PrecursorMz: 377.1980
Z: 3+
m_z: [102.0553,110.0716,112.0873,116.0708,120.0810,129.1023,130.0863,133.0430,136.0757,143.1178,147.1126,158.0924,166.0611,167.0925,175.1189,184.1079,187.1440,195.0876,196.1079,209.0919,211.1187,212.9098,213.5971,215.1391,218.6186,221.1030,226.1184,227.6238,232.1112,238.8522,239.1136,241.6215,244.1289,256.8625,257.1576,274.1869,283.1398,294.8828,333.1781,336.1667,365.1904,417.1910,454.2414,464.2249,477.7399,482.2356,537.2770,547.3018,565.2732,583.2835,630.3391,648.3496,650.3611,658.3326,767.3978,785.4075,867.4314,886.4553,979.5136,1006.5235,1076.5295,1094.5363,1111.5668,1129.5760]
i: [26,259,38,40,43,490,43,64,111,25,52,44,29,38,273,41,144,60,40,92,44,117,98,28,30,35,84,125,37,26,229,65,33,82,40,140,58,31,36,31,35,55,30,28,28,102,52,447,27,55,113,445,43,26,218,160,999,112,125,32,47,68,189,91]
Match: N(deam)KTHTLC(cam)VR (high)
Molecular formula: C46H80N16O15S | Calculated monoisotopic mass: 1128.5710 Da | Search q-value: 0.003 | Observed mass: 1128.572 Da
Labelled peaks: {"y1": 175.1189, "y2": 274.1869, "y4": 547.3018, "y5": 648.3496, "y6": 785.4075, "y7": 886.4553, "b2": 244.1289, "b4": 482.2356, "b4(2+)": 241.6215, "b5": 583.2835, "y1-NH3": 158.0924, "y2-NH3": 257.1576, "y3-NH3": 417.1910, "y5-H2O": 630.3391, "y6-H2O": 767.3978, "b2-H2O": 226.1184, "b4-H2O": 464.2249, "b5-H2O": 565.2732, "b5-H2O(2+)": 283.1398, "a4": 454.2414, "precursor": 1129.5760, "internal TL-CO": 187.1440, "internal TH-CO": 211.1187, "internal TL": 215.1391, "internal TH-H2O": 221.1030, "internal TH": 239.1136, "imm H": 110.0716, "imm R-NH3": 112.0873, "imm C(cam)": 133.0430}

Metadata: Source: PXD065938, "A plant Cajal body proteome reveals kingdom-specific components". The sample material stems from Nicotiana benthamiana. Proteins were digested with trypsin. The software merged each recognised isotope cluster into one peak at charge 1.